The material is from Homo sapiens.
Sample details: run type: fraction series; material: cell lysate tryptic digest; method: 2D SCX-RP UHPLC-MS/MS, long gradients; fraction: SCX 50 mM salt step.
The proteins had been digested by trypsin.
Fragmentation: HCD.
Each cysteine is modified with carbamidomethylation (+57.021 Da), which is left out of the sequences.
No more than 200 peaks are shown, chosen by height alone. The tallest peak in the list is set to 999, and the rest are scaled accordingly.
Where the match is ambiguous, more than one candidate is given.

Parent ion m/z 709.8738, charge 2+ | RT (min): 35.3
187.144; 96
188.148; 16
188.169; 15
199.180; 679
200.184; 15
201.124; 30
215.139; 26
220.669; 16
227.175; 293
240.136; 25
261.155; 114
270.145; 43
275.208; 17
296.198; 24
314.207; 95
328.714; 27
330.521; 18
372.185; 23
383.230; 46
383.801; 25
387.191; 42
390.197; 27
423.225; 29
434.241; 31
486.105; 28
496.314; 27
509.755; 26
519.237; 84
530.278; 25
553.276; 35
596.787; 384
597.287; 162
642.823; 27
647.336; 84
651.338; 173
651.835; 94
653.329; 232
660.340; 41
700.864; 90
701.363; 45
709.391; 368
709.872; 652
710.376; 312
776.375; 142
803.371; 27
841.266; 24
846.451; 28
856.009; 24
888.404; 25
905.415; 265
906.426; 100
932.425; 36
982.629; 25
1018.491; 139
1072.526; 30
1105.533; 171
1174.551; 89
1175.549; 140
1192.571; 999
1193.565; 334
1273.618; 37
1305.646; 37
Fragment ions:
ion	m/z
y2	261.155
y3	390.197
y4	519.237
y5	647.336
y6	776.375
y7	905.415
y8	1018.491
y8++	509.755
y9	1105.533
y9++	553.276
y10	1192.571
y10++	596.787
y11	1305.646
y11++	653.329
b2	227.175
b3	314.207
y3-H2O	372.185
y7-NH3	888.404
y10-H2O	1174.551
y10-NH3	1175.549
b3-H2O	296.198
b4-H2O	383.230
b5-H2O	496.314
a2	199.180
parent-H2O++	700.864
parent++	709.872
int. IS	201.124
a2 13C	200.184
y10++ 13C	597.287
parent-H2O++ 13C	701.363
parent++ 13C	710.376
y7 13C	906.426
y10 13C	1193.565
Best candidate: IISSIEQ[+0.9840]KEENK
Reliability: 99%
PTMs: deamidation on Q7 | Formula: C60H103N15O24 | Theoretical neutral mass: 1417.7300 Da | Error: +2.1 ppm | Explained intensity: 81% | From protein: 14-3-3 protein epsilon (YWHAE, P62258) | Taxon: Homo sapiens | Neutral mass: 1417.733 Da